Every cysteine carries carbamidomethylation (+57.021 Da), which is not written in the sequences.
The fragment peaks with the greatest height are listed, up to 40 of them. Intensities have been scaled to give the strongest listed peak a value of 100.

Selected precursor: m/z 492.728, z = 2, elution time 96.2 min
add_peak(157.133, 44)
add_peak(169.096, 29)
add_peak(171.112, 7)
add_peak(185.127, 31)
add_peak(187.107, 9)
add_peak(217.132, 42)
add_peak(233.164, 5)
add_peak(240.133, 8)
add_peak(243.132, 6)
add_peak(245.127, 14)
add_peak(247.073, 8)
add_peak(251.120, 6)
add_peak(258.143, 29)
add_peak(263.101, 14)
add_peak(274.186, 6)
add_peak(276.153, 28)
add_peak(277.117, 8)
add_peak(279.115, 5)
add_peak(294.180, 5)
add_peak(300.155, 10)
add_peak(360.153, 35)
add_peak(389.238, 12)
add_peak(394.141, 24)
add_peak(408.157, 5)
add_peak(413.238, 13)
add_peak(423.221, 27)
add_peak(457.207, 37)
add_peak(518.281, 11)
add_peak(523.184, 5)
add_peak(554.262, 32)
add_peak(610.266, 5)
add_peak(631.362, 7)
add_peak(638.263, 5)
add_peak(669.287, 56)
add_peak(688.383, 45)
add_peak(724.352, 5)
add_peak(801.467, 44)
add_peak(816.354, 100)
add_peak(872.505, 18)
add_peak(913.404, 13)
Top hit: APFDMFEK (99%)
Modified residues: none | Elemental formula: C46H65N9O13S | Calculated mass: 983.4423 Da | Bond coverage: 6 of 7 | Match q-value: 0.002 | Residues whose order the peaks leave open: E7-K8
Assignments: y2 at 276.153; y3 at 423.221; y4 at 554.262; y5 at 669.287; y6 at 816.354; y7 at 913.404; y7^2+ at 457.207; b2 at 169.096; y2-H2O at 258.143; int(PF-CO) at 217.132; int(PF) at 245.127; int(DM) at 247.073; int(MF-CO) at 251.120; int(FD) at 263.101; int(FE) at 277.117; int(MF) at 279.115; int(PFD) at 360.153; int(FDM) at 394.141; int(MFE) at 408.157; int(DMFE) at 523.184; int(PFDMF) at 638.263

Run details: The peptides result from digestion with trypsin. The mass spectrometer was Q Exactive.